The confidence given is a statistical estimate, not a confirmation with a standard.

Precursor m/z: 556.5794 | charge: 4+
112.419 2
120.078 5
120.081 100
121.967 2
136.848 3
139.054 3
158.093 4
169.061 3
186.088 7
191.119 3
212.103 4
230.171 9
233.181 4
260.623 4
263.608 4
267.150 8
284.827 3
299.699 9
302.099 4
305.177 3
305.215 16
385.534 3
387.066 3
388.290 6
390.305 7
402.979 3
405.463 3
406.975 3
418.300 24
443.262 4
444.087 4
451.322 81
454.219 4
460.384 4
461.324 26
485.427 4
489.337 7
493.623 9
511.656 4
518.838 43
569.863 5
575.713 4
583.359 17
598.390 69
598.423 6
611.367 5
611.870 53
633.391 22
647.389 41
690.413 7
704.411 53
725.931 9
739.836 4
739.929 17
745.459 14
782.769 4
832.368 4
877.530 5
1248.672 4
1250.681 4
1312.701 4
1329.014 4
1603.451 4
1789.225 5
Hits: {"[TMTpro]-IAK[TMTpro]DEGANAFFK[TMTpro]": 0.99}
PTMs: a TMTpro tag on the N-terminus, a TMTpro tag on K3 and a TMTpro tag on K12 | Chemical formula: C84[13C]21H166N18[15N]6O27 | Calculated monoisotopic mass: 2222.2881 Da | Precursor mass error: +0.2 ppm | Matched intensity: 73% | Bonds covered: 11 of 11 | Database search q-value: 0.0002 | Protein: ADP/ATP translocase 1 (Slc25a4, P48962)
Matched peaks: 451.322 y1 +K[TMTpro] | 598.390 y2 +F | 299.699 y2++ | 745.459 y3 +F | 418.300 b1 +[TMTpro]-I | 489.337 b2 +A | 461.324 b3++ +K[TMTpro] | 518.838 b4++ +D | 583.359 b5++ +E | 611.870 b6++ +G | 647.389 b7++ +A | 704.411 b8++ +N | 739.929 b9++ +A | 390.305 a1 | 158.093 int(AN-CO) | 186.088 int(AN) | 302.099 int(DEG) | 120.081 Imm-F | 305.215 intact tag

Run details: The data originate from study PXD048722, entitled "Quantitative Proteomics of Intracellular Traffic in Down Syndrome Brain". Sample origin: Mus musculus. The study asks whether chronic fluoxetine treatment in young adulthood changes the synaptic proteome of the cerebral cortex in the Ts65Dn Down syndrome mouse model compared with euploid littermates. Male trisomic and euploid mice received fluoxetine or water from 28 to 88 days of age (4 per group), and synaptic fractions were compared by multiplexed quantitative proteomics. Sample details: strain: Ts65Dn x B6C3F1 offspring; material: cerebral cortex synaptic fraction; extract: Triton-insoluble synaptic fraction. Enzyme used for proteolysis: trypsin. Measured on Orbitrap Fusion.